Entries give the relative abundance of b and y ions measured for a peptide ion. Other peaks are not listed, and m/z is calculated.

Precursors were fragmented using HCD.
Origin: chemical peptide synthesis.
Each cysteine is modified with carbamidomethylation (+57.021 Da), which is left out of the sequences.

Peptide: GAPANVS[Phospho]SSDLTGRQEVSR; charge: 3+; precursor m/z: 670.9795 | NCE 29
129.066;21 [b2+]
175.119;21 [y1+]
226.119;21 [b3+]
297.156;14 [b4+]
411.199;7 [b5+]
466.749;7 [y8++]
510.267;14 [b6+]
523.291;71 [y9++]
580.805;14 [y10++]
618.321;7 [y5+]
624.321;29 [y11++]
667.837;71 [y12++]
751.336;100 [y13++]
857.891;64 [y15++]
941.936;36 [y17++]

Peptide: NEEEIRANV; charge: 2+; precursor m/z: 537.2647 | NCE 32
118.086;4 [y1+]
232.129;3 [y2+]
244.093;28 [b2+]
373.135;11 [b3+]
459.267;24 [y4+]
502.178;4 [b4+]
572.352;38 [y5+]
701.394;55 [y6+]
771.363;4 [b6+]
830.437;100 [y7+]
842.400;3 [b7+]
956.443;3 [b8+]
959.479;7 [y8+]

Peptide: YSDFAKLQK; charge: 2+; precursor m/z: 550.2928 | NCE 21
147.113;43 [y1+]
251.103;65 [b2+]
275.171;11 [y2+]
366.130;48 [b3+]
367.732;7 [y6++]
388.255;21 [y3+]
425.245;76 [y7++]
468.761;82 [y8++]
477.240;8 [b8++]
513.198;13 [b4+]
516.350;27 [y4+]
584.235;18 [b5+]
587.388;53 [y5+]
712.330;9 [b6+]
734.456;45 [y6+]
825.414;15 [b7+]
849.483;100 [y7+]
936.515;44 [y8+]
953.473;50 [b8+]

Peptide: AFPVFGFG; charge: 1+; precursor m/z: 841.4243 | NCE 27
219.113;6 [b2+]
223.108;10 [y2+]
280.129;3 [y3+]
316.166;25 [b3+]
415.234;32 [b4+]
427.198;24 [y4+]
562.302;19 [b5+]
619.324;22 [b6+]
623.319;100 [y6+]
766.392;14 [b7+]
770.387;3 [y7+]

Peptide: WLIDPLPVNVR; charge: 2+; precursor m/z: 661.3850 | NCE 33
175.119;4 [y1+]
292.679;2 [y5++]
300.171;54 [b2+]
388.230;1 [y3+]
397.748;5 [y7++]
413.255;3 [b3+]
487.299;2 [y4+]
528.282;5 [b4+]
584.352;24 [y5+]
697.436;3 [y6+]
794.488;100 [y7+]
909.515;22 [y8+]
1022.599;21 [y9+]
1135.683;3 [y10+]

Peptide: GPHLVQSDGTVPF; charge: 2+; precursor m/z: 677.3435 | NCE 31
263.139;100 [y2+]
292.140;2 [b3+]
362.207;2 [y3+]
405.224;4 [b4+]
504.293;6 [b5+]
632.352;4 [b6+]
719.383;1 [b7+]
834.410;2 [b8+]
891.432;1 [b9+]
992.480;10 [b10+]
1091.548;28 [b11+]

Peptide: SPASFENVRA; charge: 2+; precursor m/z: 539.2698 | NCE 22
185.092;47 [b2+]
246.156;13 [y2+]
256.129;56 [b3+]
343.161;37 [b4+]
345.224;6 [y3+]
368.193;7 [y6++]
411.709;3 [y7++]
447.227;19 [y8++]
459.267;19 [y4+]
490.230;11 [b5+]
494.746;37 [b9++]
495.754;100 [y9++]
588.310;44 [y5+]
619.272;8 [b6+]
733.315;2 [b7+]
735.378;48 [y6+]
822.410;63 [y7+]
832.384;4 [b8+]
893.448;45 [y8+]